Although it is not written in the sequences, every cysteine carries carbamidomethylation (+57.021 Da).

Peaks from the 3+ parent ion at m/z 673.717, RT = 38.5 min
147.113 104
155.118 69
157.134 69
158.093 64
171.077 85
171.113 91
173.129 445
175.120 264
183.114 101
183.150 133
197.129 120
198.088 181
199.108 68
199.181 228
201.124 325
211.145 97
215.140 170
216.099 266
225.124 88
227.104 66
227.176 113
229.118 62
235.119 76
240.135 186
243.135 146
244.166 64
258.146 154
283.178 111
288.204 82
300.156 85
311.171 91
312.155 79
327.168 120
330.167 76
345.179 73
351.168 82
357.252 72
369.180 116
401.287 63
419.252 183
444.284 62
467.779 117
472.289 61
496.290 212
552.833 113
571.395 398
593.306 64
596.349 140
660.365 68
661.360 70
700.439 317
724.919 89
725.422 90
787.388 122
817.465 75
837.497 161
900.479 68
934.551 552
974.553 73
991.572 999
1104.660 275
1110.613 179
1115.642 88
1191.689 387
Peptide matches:
* GASLELGSLSLGPHEGLLLR (firm)
Modifications: none
Formula: C89H151N25O28
Explained intensity: 77%
Cleavages seen: 12 of 19
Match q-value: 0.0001
From protein: Solute carrier family 3 member 2 (SLC3A2, H0VN31)
Precursor neutral mass: 2018.129 Da
Residues the ladder does not order: G1-S3, L4-L6, G7-L9, G16-L17
Assignments: y1-NH3 = 158.093; int LG = 171.113; int SL-CO = 173.129; y1 = 175.120; int SL-H2O = 183.114; b3-H2O = 198.088; int LL-CO = 199.181; int SL = 201.124; int LE-CO = 215.140; b3 = 216.099; int LE-H2O = 225.124; int LL = 227.176; int PH = 235.119; int LGS-H2O = 240.135; int LE = 243.135; int LGS = 258.146; y2 = 288.204; int ELG = 300.156; b4-H2O = 311.171; int SLE-H2O = 312.155; int SLE = 330.167; int GSLS = 345.179; y3 = 401.287; y7^2+ = 419.252; y8^2+ = 467.779; y9^2+ = 496.290; y10^2+ = 552.833; y5 = 571.395; y11^2+ = 596.349; y6 = 700.439; y14^2+ = 724.919; y14^2+ iso1 = 725.422; y7 = 837.497; y8 = 934.551; y9-NH3 = 974.553; y9 = 991.572; y10 = 1104.660; y11 = 1191.689

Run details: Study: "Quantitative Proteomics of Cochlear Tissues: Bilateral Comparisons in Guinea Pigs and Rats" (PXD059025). Species listed for the study: Rattus norvegicus and Cavia porcellus. Sample details: run type: fraction series; material: cochlea (whole tissue); health: healthy; extract: SDS-PAGE in-gel trypsin digest; fraction: gel slice 4. The proteins underwent trypsin digestion. MS2 spectra: HCD, acquired on Q Exactive.